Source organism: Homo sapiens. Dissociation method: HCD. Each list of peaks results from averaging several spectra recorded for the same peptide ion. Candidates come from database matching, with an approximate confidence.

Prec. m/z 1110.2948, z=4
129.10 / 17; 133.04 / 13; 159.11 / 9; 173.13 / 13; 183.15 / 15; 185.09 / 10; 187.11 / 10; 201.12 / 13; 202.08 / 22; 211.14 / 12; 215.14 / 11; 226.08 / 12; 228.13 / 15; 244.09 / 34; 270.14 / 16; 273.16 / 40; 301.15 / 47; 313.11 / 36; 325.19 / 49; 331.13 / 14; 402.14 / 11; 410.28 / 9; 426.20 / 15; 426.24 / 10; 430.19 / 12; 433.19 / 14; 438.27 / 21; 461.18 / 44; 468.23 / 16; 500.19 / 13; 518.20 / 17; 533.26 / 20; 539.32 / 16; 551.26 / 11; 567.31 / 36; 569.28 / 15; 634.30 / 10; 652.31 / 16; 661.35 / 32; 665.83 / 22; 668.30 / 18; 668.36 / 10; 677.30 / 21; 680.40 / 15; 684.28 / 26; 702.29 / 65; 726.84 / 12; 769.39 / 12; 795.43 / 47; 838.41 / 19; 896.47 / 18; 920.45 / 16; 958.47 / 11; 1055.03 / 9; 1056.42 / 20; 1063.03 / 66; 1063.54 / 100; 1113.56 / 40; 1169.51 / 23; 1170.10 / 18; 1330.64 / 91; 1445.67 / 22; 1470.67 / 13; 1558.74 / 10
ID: SGGVC[Carbamidomethyl]GPSPPC[Carbamidomethyl]ITTVSVNESLLTPLNLEIDPNAQC[Carbamidomethyl]VKQEEK
Conf.: 90%
Not ruled out: none in contention
Formula: C187H309N51O67S3; Calculated monoisotopic mass: 4437.1502 Da; Matched intensity: 83%
Annotated peaks:
129.10 / 17 (y1-H2O); 133.04 / 13 (immonium C(cam)); 159.11 / 9 (int VS-CO); 173.13 / 13 (int TV-CO); 183.15 / 15 (int PL-CO); 185.09 / 10 (int PS); 187.11 / 10 (int VS); 201.12 / 13 (int TV); 202.08 / 22 (b3); 211.14 / 12 (int PL); 215.14 / 11 (int IT); 226.08 / 12 (int NE-H2O); 228.13 / 15 (int LN); 244.09 / 34 (int NE); 270.14 / 16 (?); 273.16 / 40 (a4); 301.15 / 47 (b4); 313.11 / 36 (int NES-H2O); 325.19 / 49 (int PLN); 331.13 / 14 (int NES); 402.14 / 11 (int C[Carbamidomethyl]GPS); 410.28 / 9 (?); 426.20 / 15 (?); 426.24 / 10 (int TPLN); 430.19 / 12 (int SVNE); 433.19 / 14 (a5); 438.27 / 21 (int PLNL); 461.18 / 44 (b5); 468.23 / 16 (int PPC[Carbamidomethyl]I); 500.19 / 13 (b6-H2O); 518.20 / 17 (b6); 533.26 / 20 (y4); 539.32 / 16 (?); 551.26 / 11 (?); 567.31 / 36 (int PLNLE); 569.28 / 15 (int PPC[Carbamidomethyl]IT); 634.30 / 10 (?); 652.31 / 16 (int PSPPC[Carbamidomethyl]I); 661.35 / 32 (y5); 665.83 / 22 (y11(2+)); 668.30 / 18 (?); 668.36 / 10 (?); 677.30 / 21 (?); 680.40 / 15 (int PLNLEI); 684.28 / 26 (b8-H2O); 702.29 / 65 (b8); 726.84 / 12 (?); 769.39 / 12 (?); 795.43 / 47 (?); 838.41 / 19 (?); 896.47 / 18 (?); 920.45 / 16 (y7); 958.47 / 11 (?); 1055.03 / 9 (?); 1056.42 / 20 (b11); 1063.03 / 66 (y18(2+)); 1063.54 / 100 (y18(2+) 13C); 1113.56 / 40 (y19(2+)); 1169.51 / 23 (b12); 1170.10 / 18 (y20(2+)); 1330.64 / 91 (y11); 1445.67 / 22 (y12); 1470.67 / 13 (b15); 1558.74 / 10 (y13)